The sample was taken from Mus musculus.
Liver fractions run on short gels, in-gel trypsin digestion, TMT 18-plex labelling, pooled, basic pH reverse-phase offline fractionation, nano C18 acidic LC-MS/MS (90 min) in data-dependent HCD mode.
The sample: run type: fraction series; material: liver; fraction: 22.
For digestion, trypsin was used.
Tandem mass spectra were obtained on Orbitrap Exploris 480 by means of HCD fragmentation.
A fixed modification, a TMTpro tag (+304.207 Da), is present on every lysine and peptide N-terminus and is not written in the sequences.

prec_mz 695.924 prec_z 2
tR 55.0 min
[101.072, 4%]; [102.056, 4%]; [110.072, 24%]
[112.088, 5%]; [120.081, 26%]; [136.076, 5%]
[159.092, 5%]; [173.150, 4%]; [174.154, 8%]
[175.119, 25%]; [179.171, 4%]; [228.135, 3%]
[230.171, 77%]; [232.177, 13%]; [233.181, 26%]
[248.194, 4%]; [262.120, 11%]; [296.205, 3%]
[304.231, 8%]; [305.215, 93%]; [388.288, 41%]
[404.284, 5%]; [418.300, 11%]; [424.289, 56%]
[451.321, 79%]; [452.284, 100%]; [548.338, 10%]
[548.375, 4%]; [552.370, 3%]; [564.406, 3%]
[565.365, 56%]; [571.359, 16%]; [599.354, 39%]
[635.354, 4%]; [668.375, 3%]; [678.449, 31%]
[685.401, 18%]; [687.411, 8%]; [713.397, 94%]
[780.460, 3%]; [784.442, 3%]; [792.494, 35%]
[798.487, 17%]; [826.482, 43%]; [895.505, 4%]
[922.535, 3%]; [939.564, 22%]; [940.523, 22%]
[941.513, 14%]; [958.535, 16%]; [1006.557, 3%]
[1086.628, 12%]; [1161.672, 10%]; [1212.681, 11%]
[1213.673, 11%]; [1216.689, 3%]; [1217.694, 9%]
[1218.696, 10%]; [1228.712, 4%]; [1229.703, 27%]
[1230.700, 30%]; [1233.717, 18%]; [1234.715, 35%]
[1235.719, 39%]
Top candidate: FFGGRAK (70%)
Measured neutral mass: 1389.833 Da
Labelled peaks: y1 451.321; y3 678.449; y5 792.494; y6 939.564; b1 452.284; b2 599.354; b4 713.397; b6 940.523; b6-H2O 922.535; a1 424.289; a2 571.359; a4 685.401; prec-NH3^2 687.411; int FGG 262.120; Imm-R-NH3 112.088; Imm-F 120.081; whole tag 305.215